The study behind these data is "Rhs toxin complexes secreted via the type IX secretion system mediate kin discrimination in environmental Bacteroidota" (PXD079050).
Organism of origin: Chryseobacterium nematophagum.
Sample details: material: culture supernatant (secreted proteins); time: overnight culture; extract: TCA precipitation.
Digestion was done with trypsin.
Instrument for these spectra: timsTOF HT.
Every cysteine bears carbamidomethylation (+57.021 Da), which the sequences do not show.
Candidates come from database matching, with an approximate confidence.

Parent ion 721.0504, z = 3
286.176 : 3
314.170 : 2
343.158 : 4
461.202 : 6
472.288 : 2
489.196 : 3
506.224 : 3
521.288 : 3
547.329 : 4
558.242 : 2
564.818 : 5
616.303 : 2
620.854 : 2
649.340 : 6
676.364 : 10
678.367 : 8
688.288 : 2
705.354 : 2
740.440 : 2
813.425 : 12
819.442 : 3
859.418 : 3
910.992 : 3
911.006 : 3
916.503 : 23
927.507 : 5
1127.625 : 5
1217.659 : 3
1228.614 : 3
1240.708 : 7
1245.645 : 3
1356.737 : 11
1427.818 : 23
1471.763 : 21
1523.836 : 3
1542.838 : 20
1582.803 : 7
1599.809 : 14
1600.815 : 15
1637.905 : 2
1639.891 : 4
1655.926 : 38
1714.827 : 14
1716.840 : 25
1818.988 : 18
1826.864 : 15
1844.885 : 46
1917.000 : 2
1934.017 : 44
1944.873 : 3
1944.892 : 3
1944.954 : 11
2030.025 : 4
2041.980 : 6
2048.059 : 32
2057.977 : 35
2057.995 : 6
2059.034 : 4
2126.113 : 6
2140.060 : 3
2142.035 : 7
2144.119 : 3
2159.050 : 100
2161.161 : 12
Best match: LNDYLDLRLEPGLQFAQR
Estimated probability: 99%
Lower-ranked matches: nothing close
PTMs: none
Formula: C97H153N27O29
Calculated mass: 2160.1328 Da
Matched intensity: 34%
Bond coverage: 10 of 17
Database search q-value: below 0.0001
Order not fixed by the main ion series: L7-E10, G12-L13, F15-R18
Marked peaks: 343.158: b3, 489.196: b4-NH3, 506.224: b4, 521.288: y4, 649.340: y5, 819.442: y7, 916.503: y8, 1217.659: a10, 1228.614: b10-NH3, 1245.645: b10, 1427.818: y12, 1542.838: y13, 1637.905: y14-H2O, 1655.926: y14, 1818.988: y15, 1917.000: y16-NH3, 1934.017: y16, 2030.025: y17-H2O, 2048.059: y17